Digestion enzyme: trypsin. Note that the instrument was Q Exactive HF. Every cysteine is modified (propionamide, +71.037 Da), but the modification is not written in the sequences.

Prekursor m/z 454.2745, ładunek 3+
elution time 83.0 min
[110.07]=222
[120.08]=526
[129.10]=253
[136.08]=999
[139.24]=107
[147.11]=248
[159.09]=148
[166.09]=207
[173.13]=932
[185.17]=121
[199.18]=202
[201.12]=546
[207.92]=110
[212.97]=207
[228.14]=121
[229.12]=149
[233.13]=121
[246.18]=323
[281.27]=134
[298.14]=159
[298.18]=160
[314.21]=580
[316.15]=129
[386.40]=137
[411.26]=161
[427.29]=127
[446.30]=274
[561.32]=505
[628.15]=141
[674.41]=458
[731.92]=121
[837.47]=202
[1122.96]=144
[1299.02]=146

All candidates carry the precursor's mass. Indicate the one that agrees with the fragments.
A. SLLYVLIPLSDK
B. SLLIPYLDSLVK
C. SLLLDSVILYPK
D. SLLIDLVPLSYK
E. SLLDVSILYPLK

The answer is SLLIPYLDSLVK, option B.

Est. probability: 99%
What each peak is: y1 (147.11), y2 (246.18), y4 (446.30), y5 (561.32), y6 (674.41), y7 (837.47), b2 (201.12), b3 (314.21), b4 (427.29), y1-H2O (129.10), a2 (173.13), internal-LD (229.12), internal-LDS-H2O (298.14), internal-LDS (316.15), imm Y (136.08)